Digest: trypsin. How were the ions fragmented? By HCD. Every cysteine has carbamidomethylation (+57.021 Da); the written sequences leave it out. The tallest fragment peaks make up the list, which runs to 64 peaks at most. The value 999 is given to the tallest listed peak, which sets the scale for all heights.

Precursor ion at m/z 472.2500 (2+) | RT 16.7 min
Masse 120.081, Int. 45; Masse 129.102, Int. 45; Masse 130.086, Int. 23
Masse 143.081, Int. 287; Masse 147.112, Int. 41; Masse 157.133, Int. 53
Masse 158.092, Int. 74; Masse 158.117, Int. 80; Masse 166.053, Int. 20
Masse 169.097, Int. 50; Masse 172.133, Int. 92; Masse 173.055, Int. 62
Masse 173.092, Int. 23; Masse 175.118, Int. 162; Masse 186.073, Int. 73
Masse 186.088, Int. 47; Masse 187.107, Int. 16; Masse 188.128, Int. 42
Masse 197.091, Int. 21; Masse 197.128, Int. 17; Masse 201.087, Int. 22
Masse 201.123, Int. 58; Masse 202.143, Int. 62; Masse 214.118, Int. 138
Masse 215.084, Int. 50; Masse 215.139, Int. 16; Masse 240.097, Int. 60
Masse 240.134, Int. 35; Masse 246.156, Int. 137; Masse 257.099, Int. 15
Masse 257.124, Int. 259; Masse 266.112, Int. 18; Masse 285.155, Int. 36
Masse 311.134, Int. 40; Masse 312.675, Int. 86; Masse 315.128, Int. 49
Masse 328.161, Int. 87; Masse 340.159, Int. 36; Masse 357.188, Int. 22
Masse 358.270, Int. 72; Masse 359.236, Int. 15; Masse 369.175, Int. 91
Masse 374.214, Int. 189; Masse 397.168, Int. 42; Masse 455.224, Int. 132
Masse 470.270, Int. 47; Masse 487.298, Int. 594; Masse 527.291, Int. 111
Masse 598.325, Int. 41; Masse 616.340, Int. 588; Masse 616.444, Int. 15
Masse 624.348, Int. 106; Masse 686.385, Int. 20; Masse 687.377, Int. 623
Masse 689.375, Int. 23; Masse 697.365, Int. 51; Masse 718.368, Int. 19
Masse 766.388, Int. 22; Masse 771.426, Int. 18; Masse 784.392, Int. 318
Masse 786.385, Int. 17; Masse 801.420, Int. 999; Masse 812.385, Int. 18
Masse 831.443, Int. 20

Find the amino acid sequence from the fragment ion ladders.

With a charge of 2+, the precursor at m/z 472.2500 amounts to 942.485 Da as a neutral molecule.

For the y series, read from the C-terminus and start from water plus a proton (19.018):
y1 175.118: +156.100 = R
y2 246.156: +71.038 = A
y3 374.214: +128.058 = Q
y4 487.298: +113.084 = L/I
y5 616.340: +129.042 = E
y6 687.377: +71.037 = A
y7 801.420: +114.043 = N
Between the last y ion and the whole peptide (MH+): 142.07 = a mass that would fit A + A

Starting from a proton (1.007), the b series reads from the N-terminus:
b 143.081: +142.074 = a mass that would fit A + A
b 257.124: +114.043 = N
b 328.161: +71.037 = A

These singly charged ions give only part of the sequence: <gap 142.074>NAELQAR. I and L are not distinguished.

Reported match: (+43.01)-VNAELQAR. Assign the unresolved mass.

- (+43.01)-V: calculated 142.074, observed 142.074
Calculated mass 942.488 Da; observed 942.485 Da.

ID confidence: near certain
Ion assignments: 801.420 y7 | 687.377 y6 | 487.298 y4 | 616.340 y5 | 784.392 y7-NH3 | 143.081 b1 | 257.124 b2 | 374.214 y3 | 175.118 y1 | 246.156 y2 | 328.161 b3 | 158.092 y1-NH3 | 240.097 b2-NH3 | 315.128 internal NAE | 470.270 y4-NH3 | 186.088 internal NA | 598.325 y5-H2O | 311.134 b3-NH3 | 173.092 internal AE-CO | 201.087 internal AE | 357.188 y3-NH3